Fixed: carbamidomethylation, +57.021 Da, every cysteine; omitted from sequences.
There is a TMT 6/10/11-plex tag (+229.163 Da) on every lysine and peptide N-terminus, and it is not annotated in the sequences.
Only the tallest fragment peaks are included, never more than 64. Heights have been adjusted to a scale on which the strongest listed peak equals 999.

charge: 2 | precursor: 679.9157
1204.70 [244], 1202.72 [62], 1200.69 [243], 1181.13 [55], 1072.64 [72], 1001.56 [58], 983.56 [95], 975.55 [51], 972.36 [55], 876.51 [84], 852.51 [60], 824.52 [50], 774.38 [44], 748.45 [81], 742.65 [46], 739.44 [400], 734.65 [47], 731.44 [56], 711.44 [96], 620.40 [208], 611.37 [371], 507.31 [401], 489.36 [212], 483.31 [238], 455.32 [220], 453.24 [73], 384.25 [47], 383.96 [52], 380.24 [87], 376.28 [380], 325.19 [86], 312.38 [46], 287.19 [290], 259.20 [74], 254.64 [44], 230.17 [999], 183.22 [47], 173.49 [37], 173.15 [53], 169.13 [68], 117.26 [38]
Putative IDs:
1. GPVQQIMK - high, 99%
Molecular formula: C55[13C]8H109N13[15N]2O15S
Protein: Aldehyde dehydrogenase 1A1 (ALDH1A1, P00352)
Protein positions: 403-410
Species: Homo sapiens
Measured neutral mass: 1357.817 Da
Explained peaks: 230.17 = intact tag, 507.31 = y2, 739.44 = b5, 376.28 = y1, 611.37 = b4, 287.19 = b1, 483.31 = b3, 455.32 = a3, 620.40 = y3, 711.44 = a5, 983.56 = b7, 325.19 = int PVQ, 876.51 = y5, 748.45 = y4, 259.20 = a1, 1072.64 = y7, 852.51 = b6, 731.44 = y4-NH3, 824.52 = a6, 384.25 = b2

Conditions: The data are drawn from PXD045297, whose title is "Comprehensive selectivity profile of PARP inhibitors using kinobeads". This sample is of Homo sapiens origin. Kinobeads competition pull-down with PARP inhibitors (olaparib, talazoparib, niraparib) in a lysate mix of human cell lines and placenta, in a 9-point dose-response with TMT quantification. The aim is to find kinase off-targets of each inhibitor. Sample conditions: material: lysate mix of HEK293, K-562, HepG2 cells and placenta; method: kinobeads pull-down, TMT labelled. Proteins were subjected to digestion with trypsin.